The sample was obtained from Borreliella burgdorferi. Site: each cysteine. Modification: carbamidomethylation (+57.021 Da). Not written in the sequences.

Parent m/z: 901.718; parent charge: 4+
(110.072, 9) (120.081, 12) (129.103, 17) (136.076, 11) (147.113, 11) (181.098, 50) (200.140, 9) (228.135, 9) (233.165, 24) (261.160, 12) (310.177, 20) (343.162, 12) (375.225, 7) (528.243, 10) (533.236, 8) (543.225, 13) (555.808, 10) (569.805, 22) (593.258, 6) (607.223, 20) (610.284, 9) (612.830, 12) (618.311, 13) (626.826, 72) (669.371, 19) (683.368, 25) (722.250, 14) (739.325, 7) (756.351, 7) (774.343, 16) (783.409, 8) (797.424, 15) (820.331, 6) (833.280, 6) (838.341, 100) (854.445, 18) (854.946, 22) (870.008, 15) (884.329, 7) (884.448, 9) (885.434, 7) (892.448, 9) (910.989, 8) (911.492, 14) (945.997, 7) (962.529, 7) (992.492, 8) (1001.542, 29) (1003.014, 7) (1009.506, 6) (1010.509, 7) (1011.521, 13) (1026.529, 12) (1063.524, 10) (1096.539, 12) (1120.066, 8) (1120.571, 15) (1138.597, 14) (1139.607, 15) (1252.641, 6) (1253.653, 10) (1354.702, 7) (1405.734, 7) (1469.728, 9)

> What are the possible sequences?
LFLNDRIEHNIIDNLSNLDTNLDKNLM[Oxidation]VYK
ID confidence: confident
Other candidates: n/a

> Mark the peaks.
y1 = 147.113; y2 = 310.177; y5 = 669.371; y6 = 783.409; y7 = 911.492; y8 = 1026.529; y9 = 1139.607; y10 = 1253.653; y11 = 1354.702; y12 = 1469.728; y15++ = 892.448; y18++ = 1063.524; y19++ = 1120.066; b2 = 261.160; b8 = 1001.542; b9 = 1138.597; b9++ = 569.805; b10 = 1252.641; b10++ = 626.826; b11++ = 683.368; b13++ = 797.424; b14++ = 854.445; b15++ = 910.989; b17++ = 1011.521; y1-H2O = 129.103; y8-CH4SO = 962.529; y8-NH3 = 1009.506; y12-CH4SO = 1405.734; b10-NH3++ = 618.311; b16-NH3++ = 945.997; b17-NH3++ = 1003.014; a2 = 233.165; int(LN-CO) = 200.140; int(LN) = 228.135; int(LND) = 343.162; immonium H = 110.072; immonium F = 120.081; immonium Y = 136.076; b14++ 13C = 854.946; y8-NH3 13C = 1010.509; y19++ 13C = 1120.571

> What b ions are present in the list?
b2, b8, b9, b10, b11, b13, b14, b15 and b17.

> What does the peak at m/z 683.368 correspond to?
The signal at m/z 683.368 is annotated b11++: the first 11 residues (LFLNDRIEHNI), charge 2+.

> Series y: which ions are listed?
y1, y2, y5, y6, y7, y8, y9, y10, y11, y12, y15, y18 and y19.